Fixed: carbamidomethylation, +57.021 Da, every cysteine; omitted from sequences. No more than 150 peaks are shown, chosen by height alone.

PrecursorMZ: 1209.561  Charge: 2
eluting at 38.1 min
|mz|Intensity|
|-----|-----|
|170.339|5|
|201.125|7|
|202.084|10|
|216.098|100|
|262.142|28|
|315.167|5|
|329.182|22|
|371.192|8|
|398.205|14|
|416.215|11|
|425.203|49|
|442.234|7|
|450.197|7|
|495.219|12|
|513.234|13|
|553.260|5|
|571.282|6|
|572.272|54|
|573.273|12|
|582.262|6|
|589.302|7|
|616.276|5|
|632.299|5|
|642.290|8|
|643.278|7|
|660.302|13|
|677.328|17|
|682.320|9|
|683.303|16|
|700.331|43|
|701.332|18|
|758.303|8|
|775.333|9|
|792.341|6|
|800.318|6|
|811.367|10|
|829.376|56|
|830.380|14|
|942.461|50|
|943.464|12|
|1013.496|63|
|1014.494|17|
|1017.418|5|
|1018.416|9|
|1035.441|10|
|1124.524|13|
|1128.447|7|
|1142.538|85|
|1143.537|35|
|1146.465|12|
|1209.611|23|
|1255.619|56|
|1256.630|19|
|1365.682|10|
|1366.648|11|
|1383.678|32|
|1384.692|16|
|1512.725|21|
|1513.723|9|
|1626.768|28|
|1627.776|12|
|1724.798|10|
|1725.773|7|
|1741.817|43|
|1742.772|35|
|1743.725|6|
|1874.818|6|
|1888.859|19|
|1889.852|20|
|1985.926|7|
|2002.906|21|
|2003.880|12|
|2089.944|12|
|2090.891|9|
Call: TNLSNFDNEQIEALEQFYDK
Certainty: 99%
Modified residues: none | Theoretical neutral mass: 2417.1023 Da | Intensity explained: 81% | Cleavages seen: 17 of 19
What each peak is: 201.125 -> internal-LS; 202.084 -> internal-SN; 216.098 -> b2; 262.142 -> y2; 315.167 -> internal-NLS; 329.182 -> b3; 371.192 -> internal-EQI; 398.205 -> b4-H2O; 416.215 -> b4; 425.203 -> y3; 513.234 -> b5-NH3; 572.272 -> y4; 573.273 -> y4 13C; 660.302 -> b6-NH3; 677.328 -> b6; 682.320 -> y5-H2O; 683.303 -> y5-NH3; 700.331 -> y5; 701.332 -> y5 13C; 775.333 -> b7-NH3; 811.367 -> y6-H2O; 829.376 -> y6; 830.380 -> y6 13C; 942.461 -> y7; 943.464 -> y7 13C; 1013.496 -> y8; 1014.494 -> y8 13C; 1018.416 -> b9-NH3; 1035.441 -> b9; 1124.524 -> y9-H2O; 1142.538 -> y9; 1143.537 -> y9 13C; 1146.465 -> b10-NH3; 1255.619 -> y10; 1256.630 -> y10 13C; 1365.682 -> y11-H2O; 1366.648 -> y11-NH3; 1383.678 -> y11; 1384.692 -> y11 13C; 1512.725 -> y12; 1513.723 -> y12 13C; 1626.768 -> y13; 1627.776 -> y13 13C; 1888.859 -> y15; 1889.852 -> y15 13C; 2002.906 -> y16; 2089.944 -> y17

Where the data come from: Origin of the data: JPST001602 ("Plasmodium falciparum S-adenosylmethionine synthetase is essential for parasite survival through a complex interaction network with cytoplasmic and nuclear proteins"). Sample conditions: organism: Plasmodium falciparum; strain: NF54; extract: streptavidin pull-down of biotinylated proteins; method: nanoLC-MS/MS Orbitrap Exploris 480 DDA positive mode. Enzymatic digestion was performed using trypsin. Fragmentation = HCD.